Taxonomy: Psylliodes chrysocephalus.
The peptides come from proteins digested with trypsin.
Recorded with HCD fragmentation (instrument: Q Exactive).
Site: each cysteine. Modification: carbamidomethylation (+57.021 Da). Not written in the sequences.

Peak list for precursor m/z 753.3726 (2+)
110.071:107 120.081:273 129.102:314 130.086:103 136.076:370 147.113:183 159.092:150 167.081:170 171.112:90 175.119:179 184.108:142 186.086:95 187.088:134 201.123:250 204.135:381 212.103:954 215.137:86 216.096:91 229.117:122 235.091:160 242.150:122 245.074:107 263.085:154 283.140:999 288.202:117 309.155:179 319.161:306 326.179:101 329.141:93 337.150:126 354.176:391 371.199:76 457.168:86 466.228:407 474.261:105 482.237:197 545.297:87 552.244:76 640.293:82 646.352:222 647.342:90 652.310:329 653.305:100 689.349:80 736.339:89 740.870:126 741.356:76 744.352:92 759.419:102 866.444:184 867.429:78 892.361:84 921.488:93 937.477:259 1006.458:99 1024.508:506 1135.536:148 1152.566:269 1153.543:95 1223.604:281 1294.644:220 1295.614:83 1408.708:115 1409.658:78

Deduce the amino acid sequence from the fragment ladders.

The precursor's neutral mass is 1504.731 Da, given m/z 753.3726 and charge 2+.

y ions read from the C-terminal end; the starting point is water plus a proton (19.018):
y1 147.113: +128.095 = K
y2 204.135: +57.022 = G
y3 319.161: +115.026 = D
y4 466.228: +147.067 = F
y5 652.310: +186.082 = W
y7 866.444: +214.134 = possibly L/I + T
y8 937.477: +71.033 = A
y9 1024.508: +87.031 = S
y10 1152.566: +128.058 = Q
y11 1223.604: +71.038 = A
y12 1294.644: +71.040 = A
Mass difference, last y ion to MH+: 211.09 = possibly N + P

Series: b; read from: N-terminus; start: a proton (1.007):
b2 212.103: +211.096 = possibly N + P
b3 283.140: +71.037 = A
b4 354.176: +71.036 = A
b5 482.237: +128.061 = Q

What the steps support is [211.096]AAQSA[214.134]WFDGK; they leave the rest open.

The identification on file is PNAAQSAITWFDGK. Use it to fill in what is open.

PN accounts for the 211.096 gap (calc. 211.096).
IT accounts for the 214.134 gap (calc. 214.132).
The whole peptide comes to 1504.731 Da, against 1504.731 measured.

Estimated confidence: 98%
Explained peaks:
immonium F: 120.081
y1-H2O: 129.102
y1-NH3: 130.086
y1: 147.113
immonium W: 159.092
a2: 184.108
NA internal: 186.086
y2: 204.135
b2: 212.103
QS internal: 216.096
b3: 283.140
y3: 319.161
b4-NH3: 337.150
b4: 354.176
y4: 466.228
b5: 482.237
b6-NH3: 552.244
y5: 652.310
y7: 866.444
y8: 937.477
y9: 1024.508
y10-NH3: 1135.536
y10: 1152.566
y11: 1223.604
y12: 1294.644